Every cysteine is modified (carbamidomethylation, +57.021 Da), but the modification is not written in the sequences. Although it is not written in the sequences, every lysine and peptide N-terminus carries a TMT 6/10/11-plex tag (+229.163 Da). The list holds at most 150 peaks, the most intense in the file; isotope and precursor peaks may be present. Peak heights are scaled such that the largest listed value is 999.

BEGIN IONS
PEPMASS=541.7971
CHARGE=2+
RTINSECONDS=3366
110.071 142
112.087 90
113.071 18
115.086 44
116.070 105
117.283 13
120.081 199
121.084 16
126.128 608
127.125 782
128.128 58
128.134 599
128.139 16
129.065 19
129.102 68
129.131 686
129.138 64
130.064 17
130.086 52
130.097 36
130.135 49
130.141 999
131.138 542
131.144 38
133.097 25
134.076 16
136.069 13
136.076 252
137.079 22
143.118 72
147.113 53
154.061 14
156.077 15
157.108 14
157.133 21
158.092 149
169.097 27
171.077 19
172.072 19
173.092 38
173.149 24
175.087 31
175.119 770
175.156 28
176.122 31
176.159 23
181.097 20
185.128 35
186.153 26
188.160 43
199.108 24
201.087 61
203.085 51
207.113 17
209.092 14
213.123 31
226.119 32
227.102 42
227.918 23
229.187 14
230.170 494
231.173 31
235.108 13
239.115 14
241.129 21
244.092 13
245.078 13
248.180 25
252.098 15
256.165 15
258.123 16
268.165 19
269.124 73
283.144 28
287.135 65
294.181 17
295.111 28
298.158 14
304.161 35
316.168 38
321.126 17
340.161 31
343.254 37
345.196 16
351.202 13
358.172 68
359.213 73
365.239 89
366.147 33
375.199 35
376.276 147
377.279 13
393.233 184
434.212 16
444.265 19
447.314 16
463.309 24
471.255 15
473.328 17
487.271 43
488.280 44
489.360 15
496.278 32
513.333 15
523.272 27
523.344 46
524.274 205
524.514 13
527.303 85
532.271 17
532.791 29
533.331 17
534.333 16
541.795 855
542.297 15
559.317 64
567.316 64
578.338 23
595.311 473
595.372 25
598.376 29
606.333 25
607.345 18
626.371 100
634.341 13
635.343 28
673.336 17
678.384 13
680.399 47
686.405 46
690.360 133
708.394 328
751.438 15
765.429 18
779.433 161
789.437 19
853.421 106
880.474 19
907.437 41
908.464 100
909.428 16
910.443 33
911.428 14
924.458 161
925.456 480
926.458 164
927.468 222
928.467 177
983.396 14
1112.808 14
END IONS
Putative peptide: YMALAER
Certainty: confident, 99%
Modifications: only the fixed ones | Mass error: +0.3 ppm | Intensity explained: 68% | Cleavages seen: 6 of 6 | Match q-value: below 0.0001 | Source protein: WD repeat-containing protein WRAP73 (WRAP73, Q9P2S5) | Location: 147-153 | Organism: Homo sapiens | Neutral mass: 1081.580 Da | Residues whose order the peaks leave open: none
Assignments:
ion	m/z
y1 +R	175.119
y2 +E	304.161
y3 +A	375.199
y4 +L	488.280
y5 +A	559.317
y6 +M	690.360
b1 +Y	393.233
b2 +M	524.274
b3 +A	595.311
b4 +L	708.394
b5 +A	779.433
y1-H2O	157.108
y1-NH3	158.092
y2-NH3	287.135
y3-NH3	358.172
y4-NH3	471.255
y6-NH3	673.336
a1	365.239
a2	496.278
a3	567.316
a4	680.399
a5	751.438
precursor-H2O++	532.791
precursor++	541.795
internal AL-CO	157.133
internal AE-CO	173.092
internal AL	185.128
internal AE	201.087
internal MA	203.085
internal ALA	256.165
internal MAL	316.168
imm. R-NH3	112.087
imm. Y	136.076
intact tag	230.170
reporter ion	126.128
reporter ion	127.125
reporter ion	128.128
reporter ion	128.134
reporter ion	128.139
reporter ion	129.131
reporter ion	129.138
reporter ion	130.135
reporter ion	130.141
reporter ion	131.138
reporter ion	131.144
imm. Y iso1	137.079
y1 iso1	176.122
intact tag iso1	231.173
precursor++ iso1	542.297

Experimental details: Sample from Homo sapiens. Experimental condition: strain: HEK293; material: cell lysate; treatment: anti-myc co-immunoprecipitation (PMP22 bait); extract: anti-myc immunoprecipitate; method: TMT 6-plex, MudPIT LC-MS/MS. Protease: trypsin. MS2 fragmentation method: HCD.